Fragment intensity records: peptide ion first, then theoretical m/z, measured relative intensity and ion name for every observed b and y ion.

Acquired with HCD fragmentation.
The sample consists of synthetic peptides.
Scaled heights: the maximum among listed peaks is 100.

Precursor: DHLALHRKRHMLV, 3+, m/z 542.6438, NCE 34
118.086	2 [y1]
231.170	2 [y2]
253.093	73 [b2]
362.211	1 [y3]
366.177	12 [b3]
422.233	1 [b7^2+]
437.214	2 [b4]
470.287	1 [y7^2+]
499.270	3 [y4]
538.817	5 [y8^2+]
564.331	2 [b9^2+]
595.359	9 [y9^2+]
630.877	65 [y10^2+]
632.860	1 [b10^2+]
655.371	1 [y5]
687.419	100 [y11^2+]
698.381	1 [b11^2+]
754.923	1 [b12^2+]
755.949	1 [y12^2+]
783.466	2 [y6]

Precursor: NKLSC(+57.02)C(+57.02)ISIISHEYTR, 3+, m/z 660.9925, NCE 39
175.119	38 [y1]
243.145	27 [b2]
276.167	9 [y2]
353.169	26 [y5^2+]
356.229	23 [b3]
396.685	11 [y6^2+]
439.230	32 [y3]
443.261	5 [b4]
453.227	5 [y7^2+]
509.769	3 [y8^2+]
568.273	36 [y4]
603.292	6 [b5]
705.331	36 [y5]
707.352	3 [b12^2+]
763.323	7 [b6]
769.858	3 [y12^2+]
792.363	100 [y6]
813.374	3 [y13^2+]
876.407	5 [b7]
905.448	66 [y7]
963.439	9 [b8]
1018.532	25 [y8]
1105.564	68 [y9]
1218.648	13 [y10]
1378.678	9 [y11]

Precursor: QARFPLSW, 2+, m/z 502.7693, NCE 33
205.097	95 [y1]
252.140	5 [b4^2+]
292.129	100 [y2]
300.666	23 [b5^2+]
356.204	14 [b3]
357.208	5 [b6^2+]
400.724	9 [b7^2+]
405.213	1 [y3]
502.266	5 [y4]
503.272	39 [b4]
600.325	4 [b5]
649.334	1 [y5]
713.409	97 [b6]
800.441	66 [b7]
805.436	9 [y6]
876.473	7 [y7]

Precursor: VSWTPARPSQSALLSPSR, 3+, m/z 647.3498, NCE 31
175.119	2 [y1]
180.106	1 [y3^2+]
187.108	5 [b2]
359.204	3 [y3]
373.187	1 [b3]
446.236	9 [y4]
474.235	3 [b4]
559.320	9 [y5]
599.304	1 [b11^2+]
634.823	1 [b12^2+]
649.862	1 [y12^2+]
672.404	5 [y6]
685.381	3 [y13^2+]
733.907	100 [y14^2+]
743.441	2 [y7]
784.431	34 [y15^2+]
830.473	2 [y8]
877.471	20 [y16^2+]
920.987	16 [y17^2+]
1142.616	3 [y11]
1268.638	1 [b12]

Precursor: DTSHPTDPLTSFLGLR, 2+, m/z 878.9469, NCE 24
175.119	4 [y1]
345.224	3 [y3]
441.173	67 [b4]
538.226	2 [b5]
605.377	1 [y5]
639.273	5 [b6]
658.864	10 [y12^2+]
692.409	4 [y6]
727.394	21 [y13^2+]
735.349	1 [b14^2+]
754.300	37 [b7]
770.910	13 [y14^2+]
793.457	3 [y7]
821.433	28 [y15^2+]
964.437	2 [b9]
1003.594	51 [y9]
1065.485	1 [b10]
1118.620	6 [y10]
1219.668	6 [y11]
1316.721	100 [y12]
1412.669	2 [b13]
1582.775	3 [b15]

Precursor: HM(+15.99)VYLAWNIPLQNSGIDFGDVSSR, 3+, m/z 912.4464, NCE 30
175.119	11 [y1]
262.151	6 [y2]
285.102	16 [b2]
349.183	29 [y3]
384.170	12 [b3]
448.251	55 [y4]
459.221	6 [b7^2+]
516.242	13 [b8^2+]
547.233	15 [b4]
563.278	5 [y5]
572.784	5 [b9^2+]
620.300	33 [y6]
621.310	6 [b10^2+]
660.317	37 [b5]
731.354	100 [b6]
767.368	71 [y7]
796.389	58 [y15^2+]
852.931	5 [y16^2+]
882.395	73 [y8]
917.434	27 [b7]
995.479	12 [y9]
1031.477	92 [b8]
1052.501	51 [y10]
1139.533	40 [y11]
1144.544	67 [b20^2+]
1144.561	67 [b9]
1253.576	57 [y12]
1381.634	21 [y13]
1591.771	69 [y15]

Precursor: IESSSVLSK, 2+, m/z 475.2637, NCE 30
147.113	6 [y1]
234.145	9 [y2]
243.134	41 [b2]
330.166	2 [b3]
347.229	11 [y3]
446.297	2 [y4]
533.329	4 [y5]
620.361	9 [y6]
707.393	100 [y7]
836.436	47 [y8]

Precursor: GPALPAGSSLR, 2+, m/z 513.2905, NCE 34
155.081	16 [b2]
175.119	5 [y1]
226.119	58 [b3]
288.203	1 [y2]
339.203	8 [b4]
344.193	12 [y7^2+]
400.735	2 [y8^2+]
436.253	1 [y9^2+]
436.255	1 [b5]
462.267	1 [y4]
519.289	5 [y5]
590.326	6 [y6]
687.378	100 [y7]
800.462	4 [y8]
871.500	4 [y9]

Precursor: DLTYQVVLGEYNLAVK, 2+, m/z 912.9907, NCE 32
147.113	12 [y1]
229.118	28 [b2]
246.181	10 [y2]
317.218	16 [y3]
330.166	42 [b3]
430.302	11 [y4]
493.229	8 [b4]
544.345	14 [y5]
621.288	12 [b5]
707.409	22 [y6]
720.356	22 [b6]
819.425	6 [b7]
836.451	13 [y7]
893.473	100 [y8]
932.509	2 [b8]
989.530	2 [b9]
1006.557	65 [y9]
1105.625	73 [y10]
1204.694	42 [y11]
1332.752	19 [y12]
1495.816	6 [y13]
1579.800	1 [b14]
1596.863	2 [y14]

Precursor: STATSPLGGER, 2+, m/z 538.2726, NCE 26
175.119	2 [y1]
189.087	23 [b2]
260.124	6 [b3]
304.162	1 [y2]
314.674	10 [y6^2+]
358.190	7 [y7^2+]
361.172	14 [b4]
408.714	3 [y8^2+]
418.204	10 [y4]
444.233	8 [y9^2+]
448.204	5 [b5]
494.757	2 [y10^2+]
531.289	4 [y5]
628.341	100 [y6]
658.341	1 [b7]
715.362	58 [b8]
715.373	58 [y7]
816.421	56 [y8]
887.458	54 [y9]
988.506	1 [y10]

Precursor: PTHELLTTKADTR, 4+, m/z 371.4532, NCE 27
168.587	5 [b3^2+]
175.119	3 [y1]
231.619	2 [y4^2+]
233.108	10 [b4^2+]
276.167	100 [y2]
289.650	13 [b5^2+]
295.666	13 [y5^2+]
336.167	12 [b3]
346.190	19 [y6^2+]
346.192	19 [b6^2+]
391.194	20 [y3]
396.714	41 [y7^2+]
396.716	41 [b7^2+]
428.902	5 [y11^3+]
453.256	23 [y8^2+]
462.231	46 [y4]
462.584	13 [y12^3+]
465.209	35 [b4]
509.798	5 [y9^2+]
574.320	5 [y10^2+]
578.293	25 [b5]
590.326	21 [y5]
691.373	20 [y6]
691.377	20 [b6]
693.373	2 [y12^2+]
792.421	10 [y7]
792.425	10 [b7]
905.505	1 [y8]

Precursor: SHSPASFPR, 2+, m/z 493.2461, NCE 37
175.119	5 [y1]
225.098	100 [b2]
272.172	7 [y2]
312.130	19 [b3]
337.685	2 [y6^2+]
419.240	2 [y3]
449.730	2 [y8^2+]
506.272	6 [y4]
577.309	6 [y5]
674.362	77 [y6]
761.394	58 [y7]